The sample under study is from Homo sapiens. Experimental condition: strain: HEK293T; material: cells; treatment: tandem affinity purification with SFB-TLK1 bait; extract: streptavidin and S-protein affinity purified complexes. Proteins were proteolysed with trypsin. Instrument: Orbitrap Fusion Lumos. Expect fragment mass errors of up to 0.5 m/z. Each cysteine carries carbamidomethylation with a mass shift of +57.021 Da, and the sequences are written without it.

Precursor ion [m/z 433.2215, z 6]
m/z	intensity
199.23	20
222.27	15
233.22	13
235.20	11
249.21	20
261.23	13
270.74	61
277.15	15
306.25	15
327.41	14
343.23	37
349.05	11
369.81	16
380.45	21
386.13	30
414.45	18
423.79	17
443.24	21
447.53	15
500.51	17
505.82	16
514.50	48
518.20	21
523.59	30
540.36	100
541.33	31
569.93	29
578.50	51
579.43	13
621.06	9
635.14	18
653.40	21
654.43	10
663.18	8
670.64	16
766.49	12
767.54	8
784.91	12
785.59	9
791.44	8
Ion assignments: 306.25 y2 +MR; 443.24 y3 +H; 222.27 y3++; 540.36 y4 +P; 270.74 y4++; 653.40 y5 +L; 327.41 y5++; 766.49 y6 +L; 791.44 b6; 514.50 b8++ +VH; 578.50 b9++ +Q; 635.14 b10++ +L; 670.64 b11++ +A; 447.53 b11+++; 541.33 y4 isotope; 654.43 y5 isotope
Putative IDs:
1. KEDRFDVHQLANDPYLLPHMR [0.99]
Formula: C115H176N34O33S
Calculated mass: 2593.2860 Da
Error: -0.2 ppm
Bonds covered: 10 of 20
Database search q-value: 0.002
Neutral mass: 2593.285 Da
Residues whose order the peaks leave open: K1-D6, V7-H8, N12-Y15, M20-R21